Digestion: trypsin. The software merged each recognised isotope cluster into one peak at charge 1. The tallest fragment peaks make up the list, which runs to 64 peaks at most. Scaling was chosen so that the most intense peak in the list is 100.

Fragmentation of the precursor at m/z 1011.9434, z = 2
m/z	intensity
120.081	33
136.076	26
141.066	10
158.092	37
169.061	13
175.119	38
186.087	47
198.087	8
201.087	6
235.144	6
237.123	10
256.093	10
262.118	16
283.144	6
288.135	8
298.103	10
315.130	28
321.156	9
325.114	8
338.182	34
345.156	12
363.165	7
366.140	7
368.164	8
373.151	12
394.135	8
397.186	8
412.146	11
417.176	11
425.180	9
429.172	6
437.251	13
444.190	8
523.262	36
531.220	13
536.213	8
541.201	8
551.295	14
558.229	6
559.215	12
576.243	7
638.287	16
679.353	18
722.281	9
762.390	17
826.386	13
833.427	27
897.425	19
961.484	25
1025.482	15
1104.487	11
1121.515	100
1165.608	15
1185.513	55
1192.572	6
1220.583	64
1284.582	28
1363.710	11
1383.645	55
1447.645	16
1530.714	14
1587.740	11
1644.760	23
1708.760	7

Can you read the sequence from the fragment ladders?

The 2+ precursor ion, m/z 1011.9434, has neutral mass 2021.872 Da.

In the y series, reading runs from the C-terminus and begins at water plus a proton (19.018):
y1 175.119: +156.101 = R
y2 338.182: +163.063 = Y
y3 437.251: +99.069 = V
y4 551.295: +114.044 = N
y5 679.353: +128.058 = Q
y6 826.386: +147.033 = M(+15.99)
y7 897.425: +71.039 = A
y8 1025.482: +128.057 = Q
y9 1185.513: +160.031 = C(+57.02)
y10 1284.582: +99.069 = V
y11 1447.645: +163.063 = Y
y? 1708.760: +261.115 = possibly F + N
From the final y ion to the whole peptide (MH+): 314.12 = possibly Q + W

b-ion series, N-terminus onward, starting at 1.007 (a proton):
b2 186.087: +185.080 = possibly A + N, or G + Q
b3 315.130: +129.043 = E
b? 429.172: +114.042 = a mass that would fit N, or G + G
b? 576.243: +147.071 = F

What the steps support is [185.080]E[114.042]FYVC(+57.02)QAM(+15.99)QNVYR; they leave the rest open.

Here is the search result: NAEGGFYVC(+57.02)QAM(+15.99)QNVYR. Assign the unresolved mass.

- NA: calculated 185.080, observed 185.080
- GG: calculated 114.043, observed 114.042
Whole peptide: calculated 2021.872 Da, measured 2021.872.

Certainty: 99%
Assigned peaks: 120.081 F immonium, 136.076 Y immonium, 158.092 a(2), 169.061 b(2)-NH3, 175.119 y(1), 186.087 b(2), 201.087 int(AE), 262.118 int(GGF), 298.103 b(3)-NH3, 315.130 b(3), 321.156 y(2)-NH3, 338.182 y(2), 368.164 int(GFY), 412.146 b(5)-NH3, 425.180 int(GGFY), 429.172 b(5), 437.251 y(3), 551.295 y(4), 558.229 b(6)-H2O, 559.215 b(6)-NH3, 576.243 b(6), 679.353 y(5), 722.281 b(7)-NH3, 762.390 y(6)-CH4SO, 826.386 y(6), 833.427 y(7)-CH4SO, 897.425 y(7), 961.484 y(8)-CH4SO, 1025.482 y(8), 1121.515 y(9)-CH4SO, 1185.513 y(9), 1220.583 y(10)-CH4SO, 1284.582 y(10), 1383.645 y(11)-CH4SO, 1447.645 y(11), 1530.714 y(12)-CH4SO, 1587.740 y(13)-CH4SO, 1644.760 y(14)-CH4SO, 1708.760 y(14)